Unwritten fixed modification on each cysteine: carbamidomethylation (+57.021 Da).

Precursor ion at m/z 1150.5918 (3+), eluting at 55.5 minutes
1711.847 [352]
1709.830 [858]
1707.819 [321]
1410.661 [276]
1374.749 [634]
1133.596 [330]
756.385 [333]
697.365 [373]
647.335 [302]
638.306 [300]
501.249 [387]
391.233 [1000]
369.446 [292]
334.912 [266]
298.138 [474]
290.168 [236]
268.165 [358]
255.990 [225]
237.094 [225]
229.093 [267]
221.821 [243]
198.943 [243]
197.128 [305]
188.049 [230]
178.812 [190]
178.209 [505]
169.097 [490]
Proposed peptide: AAMNILTIFGDKVPAVTPAEYNTYITTYPFK
Conf.: 60%
Observed mass: 3448.754 Da
Peaks accounted for:
  391.233 y3
  756.385 y6
  1133.596 y9
  1707.819 y14
  501.249 b5
  1374.749 b13
  638.306 y5-17
  697.365 b7-18
  268.165 int. VPA
  298.138 int. PAE

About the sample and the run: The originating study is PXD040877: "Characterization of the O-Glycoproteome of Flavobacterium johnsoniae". Organism(s): Flavobacterium johnsoniae UW101. Experimental condition: strain: UW101; extract: SDS-PAGE gel bands, trypsin digest. Enzymatic digestion was performed using trypsin. Mass spectrometer used: Orbitrap Fusion Lumos.